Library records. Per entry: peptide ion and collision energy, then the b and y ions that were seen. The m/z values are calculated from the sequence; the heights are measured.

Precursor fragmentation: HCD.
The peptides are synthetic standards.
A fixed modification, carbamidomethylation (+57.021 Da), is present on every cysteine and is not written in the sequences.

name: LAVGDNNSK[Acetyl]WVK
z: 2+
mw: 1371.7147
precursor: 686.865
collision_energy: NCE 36
mz: [147.1128, 185.1284, 246.1812, 284.1969, 432.2605, 602.3661, 689.3981, 771.3632, 803.4410, 917.4839, 1032.5109, 1089.5323, 1188.6007, 1259.6378]
intensity: [330, 999, 200, 30, 390, 220, 260, 30, 150, 270, 160, 869, 180, 80]
ion: ["y1", "b2", "y2", "b3", "y3", "y4", "y5", "b8", "y6", "y7", "y8", "y9", "y10", "y11"]

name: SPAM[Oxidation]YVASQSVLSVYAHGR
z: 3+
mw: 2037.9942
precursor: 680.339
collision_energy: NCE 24
mz: [185.0921, 232.1404, 256.1292, 302.1535, 369.1993, 395.2037, 403.1646, 440.2365, 451.7458, 501.2800, 544.7960, 566.2279, 603.2997, 652.3413, 665.2963, 687.8599, 702.3682, 736.3334, 737.3940, 789.4002, 818.9257, 892.4434, 902.4843, 927.9620, 951.4241, 1038.4561, 1088.5847, 1137.5245]
intensity: [125, 125, 125, 62, 187, 187, 125, 250, 250, 125, 62, 125, 812, 125, 187, 375, 250, 187, 250, 999, 437, 187, 624, 187, 62, 187, 62, 125]
ion: ["b2", "y2", "b3", "y5^2", "y3", "y7^2", "b4", "y4", "y8^2", "y9^2", "y10^2", "b5", "y5", "y12^2", "b6", "y13^2", "y6", "b7", "y14^2", "y7", "y15^2", "y16^2", "y8", "y17^2", "b9", "b10", "y10", "b11"]

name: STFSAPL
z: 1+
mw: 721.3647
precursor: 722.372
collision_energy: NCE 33
mz: [189.0870, 229.1547, 300.1918, 336.1554, 423.1874, 494.2245]
intensity: [110, 999, 80, 40, 60, 40]
ion: ["b2", "y2", "y3", "b3", "b4", "b5"]